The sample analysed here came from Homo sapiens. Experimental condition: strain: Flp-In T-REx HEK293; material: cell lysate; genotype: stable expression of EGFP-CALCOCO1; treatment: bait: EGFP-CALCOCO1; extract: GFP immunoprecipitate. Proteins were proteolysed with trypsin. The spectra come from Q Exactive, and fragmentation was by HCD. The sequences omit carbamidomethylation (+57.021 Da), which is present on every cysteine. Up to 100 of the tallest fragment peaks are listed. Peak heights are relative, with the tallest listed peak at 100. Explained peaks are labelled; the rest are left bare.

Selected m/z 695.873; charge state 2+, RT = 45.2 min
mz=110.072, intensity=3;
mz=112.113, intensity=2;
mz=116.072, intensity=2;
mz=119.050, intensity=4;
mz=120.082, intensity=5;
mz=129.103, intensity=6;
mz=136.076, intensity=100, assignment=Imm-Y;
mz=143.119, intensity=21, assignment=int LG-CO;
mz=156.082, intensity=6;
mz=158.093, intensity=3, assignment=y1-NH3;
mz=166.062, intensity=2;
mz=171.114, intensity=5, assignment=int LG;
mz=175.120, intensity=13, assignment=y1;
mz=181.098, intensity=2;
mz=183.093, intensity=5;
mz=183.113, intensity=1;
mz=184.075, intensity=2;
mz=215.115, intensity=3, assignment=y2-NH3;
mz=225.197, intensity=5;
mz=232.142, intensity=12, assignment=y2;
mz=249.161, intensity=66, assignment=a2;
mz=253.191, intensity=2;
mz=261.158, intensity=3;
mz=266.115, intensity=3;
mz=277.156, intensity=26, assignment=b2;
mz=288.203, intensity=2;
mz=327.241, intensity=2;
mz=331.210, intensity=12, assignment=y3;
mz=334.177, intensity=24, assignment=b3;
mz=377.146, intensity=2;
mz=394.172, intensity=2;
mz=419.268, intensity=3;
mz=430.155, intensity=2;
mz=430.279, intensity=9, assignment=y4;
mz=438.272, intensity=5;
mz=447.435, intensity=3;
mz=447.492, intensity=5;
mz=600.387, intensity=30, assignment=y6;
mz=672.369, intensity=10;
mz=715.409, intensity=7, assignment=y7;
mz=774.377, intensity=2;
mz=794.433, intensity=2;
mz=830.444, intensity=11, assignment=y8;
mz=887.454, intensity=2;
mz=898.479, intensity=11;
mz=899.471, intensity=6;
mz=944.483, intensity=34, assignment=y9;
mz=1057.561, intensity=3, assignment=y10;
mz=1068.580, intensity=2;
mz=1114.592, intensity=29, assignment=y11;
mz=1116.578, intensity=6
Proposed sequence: YLGINS[+27.9949]DGLVVGR
Est. probability: 90%
Also possible: none close
Mods: formylation on S6
Molecular formula: C61H99N17O20
Backbone bonds with an ion: 10 of 12
Organism: Homo sapiens
Precursor neutral mass: 1389.731 Da
Stretches of unproven order: Y1-L2, G8-L9